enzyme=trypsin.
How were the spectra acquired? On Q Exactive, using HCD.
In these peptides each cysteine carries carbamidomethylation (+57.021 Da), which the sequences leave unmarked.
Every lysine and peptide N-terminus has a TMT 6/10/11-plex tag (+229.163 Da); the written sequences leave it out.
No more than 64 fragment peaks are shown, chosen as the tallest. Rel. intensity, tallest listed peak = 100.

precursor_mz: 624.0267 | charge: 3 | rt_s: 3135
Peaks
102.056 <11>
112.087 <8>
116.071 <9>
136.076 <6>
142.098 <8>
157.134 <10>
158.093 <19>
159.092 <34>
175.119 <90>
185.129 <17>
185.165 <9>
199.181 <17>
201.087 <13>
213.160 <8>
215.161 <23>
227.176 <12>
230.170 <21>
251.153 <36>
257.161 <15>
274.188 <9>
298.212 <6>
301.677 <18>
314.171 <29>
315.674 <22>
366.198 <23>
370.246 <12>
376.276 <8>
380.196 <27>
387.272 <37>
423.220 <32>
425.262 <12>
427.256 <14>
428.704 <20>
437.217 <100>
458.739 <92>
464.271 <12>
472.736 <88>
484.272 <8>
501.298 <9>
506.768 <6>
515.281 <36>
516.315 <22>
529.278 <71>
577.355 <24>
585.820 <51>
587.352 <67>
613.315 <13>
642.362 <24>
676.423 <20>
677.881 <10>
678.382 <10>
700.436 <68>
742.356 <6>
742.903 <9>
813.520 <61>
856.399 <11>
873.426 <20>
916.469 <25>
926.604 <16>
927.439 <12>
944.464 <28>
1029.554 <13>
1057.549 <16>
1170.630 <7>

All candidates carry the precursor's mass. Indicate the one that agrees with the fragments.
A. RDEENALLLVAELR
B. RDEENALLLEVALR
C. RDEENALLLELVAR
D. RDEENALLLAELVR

Select D (RDEENALLLAELVR).

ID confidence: secure
Peak assignments: 102.056 immonium E | 112.087 immonium R-NH3 | 157.134 int(AL-CO) | 158.093 y1-NH3+ | 175.119 y1+ | 185.129 int(AL) | 185.165 int(LV-CO) | 199.181 int(LL-CO) | 201.087 int(AE) | 213.160 int(LV) | 227.176 int(LL) | 230.170 intact tag | 251.153 b2++ | 257.161 y2-NH3+ | 274.188 y2+ | 298.212 int(ALL) | 314.171 int(LAE) | 315.674 b3++ | 370.246 y3-NH3+ | 380.196 b4++ | 387.272 y3+ | 427.256 int(LLAE) | 428.704 b5-NH3++ | 437.217 b5++ | 472.736 b6++ | 484.272 b2-NH3+ | 501.298 b2+ | 516.315 y4+ | 529.278 b7++ | 585.820 b8++ | 587.352 y5+ | 613.315 b3-NH3+ | 642.362 b9++ | 677.881 b10++ | 678.382 b10++ M+1 | 700.436 y6+ | 742.356 b4-NH3+ | 742.903 y13++ | 813.520 y7+ | 856.399 b5-NH3+ | 873.426 b5+ | 916.469 a6+ | 926.604 y8+ | 927.439 b6-NH3+ | 944.464 b6+ | 1029.554 a7+ | 1057.549 b7+ | 1170.630 b8+